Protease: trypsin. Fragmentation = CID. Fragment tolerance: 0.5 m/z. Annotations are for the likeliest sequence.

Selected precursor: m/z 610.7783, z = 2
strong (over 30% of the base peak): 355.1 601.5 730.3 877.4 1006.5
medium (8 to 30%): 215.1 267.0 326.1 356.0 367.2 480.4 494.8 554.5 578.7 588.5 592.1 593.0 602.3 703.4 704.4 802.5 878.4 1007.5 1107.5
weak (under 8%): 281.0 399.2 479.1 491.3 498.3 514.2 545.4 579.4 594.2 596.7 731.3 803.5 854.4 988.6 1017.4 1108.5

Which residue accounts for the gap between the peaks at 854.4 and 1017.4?
The separation is 163.0, consistent with tyrosine (Y) at residue mass 163.1.

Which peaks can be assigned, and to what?
367.2  y3
514.2  y4
730.3  y6
877.4  y7
1006.5  y8
1107.5  y9
554.5  y9++
215.1  b2
491.3  b4
854.4  b7
1017.4  b8
988.6  y8-H2O
494.8  y8-H2O++
545.4  y9-H2O++
326.1  b3-H2O
731.3  y6 iso1
878.4  y7 iso1
1007.5  y8 iso1
1108.5  y9 iso1

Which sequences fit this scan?
ITEFESM(ox)YGK (confidence 0.99)